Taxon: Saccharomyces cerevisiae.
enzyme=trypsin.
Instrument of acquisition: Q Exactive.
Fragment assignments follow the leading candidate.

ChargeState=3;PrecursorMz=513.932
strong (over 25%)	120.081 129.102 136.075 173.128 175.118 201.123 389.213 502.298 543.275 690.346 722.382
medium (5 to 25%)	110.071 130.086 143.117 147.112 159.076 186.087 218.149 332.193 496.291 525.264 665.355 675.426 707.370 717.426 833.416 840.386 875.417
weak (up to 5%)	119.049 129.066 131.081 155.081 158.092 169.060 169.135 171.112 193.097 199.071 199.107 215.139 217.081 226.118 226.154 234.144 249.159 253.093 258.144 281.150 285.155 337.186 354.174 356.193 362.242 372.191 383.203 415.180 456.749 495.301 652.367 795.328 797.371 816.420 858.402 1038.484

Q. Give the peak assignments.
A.
ion	m/z
y(1)	147.112
y(2)	218.149
y(3)	332.193
y(4)	389.213
y(5)	502.298
y(6)	665.355
y(7)	722.382
b(2)	226.154
b(5)	543.275
b(6)	690.346
b(8)	875.417
b(9)	1038.484
y(1)-H2O	129.102
y(1)-NH3	130.086
y(2)-NH3	201.123
y(4)-NH3	372.191
y(8)-NH3	833.416
b(3)-H2O	337.186
b(5)-H2O	525.264
b(8)-NH3	858.402
internal LG-CO	143.117
internal QG-CO	158.092
internal LG	171.112
internal QG	186.087
internal LGN	285.155
internal LGNA	356.193
internal PETS	415.180
imm(F)	120.081
imm(Y)	136.075

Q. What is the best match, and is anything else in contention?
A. KPETSFQGYLGNAK (prob. 99%)

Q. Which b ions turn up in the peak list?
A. b2, b5, b6, b8 and b9.

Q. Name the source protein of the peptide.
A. Very long-chain fatty acid transport protein (FAT1, P38225), residues 473 to 486.

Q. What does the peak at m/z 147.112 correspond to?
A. The ion y(1) accounts for m/z 147.112: the last residue (K), charge 1+.